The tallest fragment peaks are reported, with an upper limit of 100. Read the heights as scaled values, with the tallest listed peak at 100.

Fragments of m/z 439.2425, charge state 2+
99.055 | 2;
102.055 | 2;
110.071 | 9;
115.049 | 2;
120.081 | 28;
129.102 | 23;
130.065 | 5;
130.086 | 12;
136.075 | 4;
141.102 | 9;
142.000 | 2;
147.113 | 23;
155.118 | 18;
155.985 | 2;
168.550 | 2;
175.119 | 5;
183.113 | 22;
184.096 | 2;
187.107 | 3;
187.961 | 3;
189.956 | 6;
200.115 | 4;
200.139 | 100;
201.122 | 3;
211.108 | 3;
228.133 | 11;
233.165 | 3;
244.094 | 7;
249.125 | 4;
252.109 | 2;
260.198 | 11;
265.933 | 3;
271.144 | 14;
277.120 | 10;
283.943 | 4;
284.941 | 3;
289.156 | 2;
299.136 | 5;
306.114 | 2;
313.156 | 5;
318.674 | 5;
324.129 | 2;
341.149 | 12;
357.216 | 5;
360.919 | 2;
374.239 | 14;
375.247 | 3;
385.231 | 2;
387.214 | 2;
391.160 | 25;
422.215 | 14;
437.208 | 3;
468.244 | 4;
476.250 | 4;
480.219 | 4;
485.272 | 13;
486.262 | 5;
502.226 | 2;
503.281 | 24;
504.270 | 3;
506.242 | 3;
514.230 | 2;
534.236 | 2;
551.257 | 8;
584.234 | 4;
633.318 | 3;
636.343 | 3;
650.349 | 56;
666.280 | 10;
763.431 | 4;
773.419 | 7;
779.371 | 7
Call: NLFENLK
Assignment confidence: 75%
Lower-ranked matches: NIFENIK - 25%
Precursor neutral mass: 876.470 Da
Fragment ions, assuming the first: imm(E) = 102.055; imm(F) = 120.081; y1-H2O = 129.102; y1-NH3 = 130.086; y1 = 147.113; a2 = 200.139; b2-NH3 = 211.108; b2 = 228.133; int. EN = 244.094; int. FE-CO = 249.125; y2 = 260.198; int. FE = 277.120; y3-NH3 = 357.216; y3 = 374.239; int. FEN = 391.160; y4-H2O = 485.272; y4 = 503.281; y5-NH3 = 633.318; y5 = 650.349; y6 = 763.431

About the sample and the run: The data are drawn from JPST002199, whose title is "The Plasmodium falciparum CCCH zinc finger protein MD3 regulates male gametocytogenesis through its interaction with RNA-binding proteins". Sample conditions: organism: Plasmodium falciparum. The peptides come from proteins digested with trypsin. Fragmented using HCD.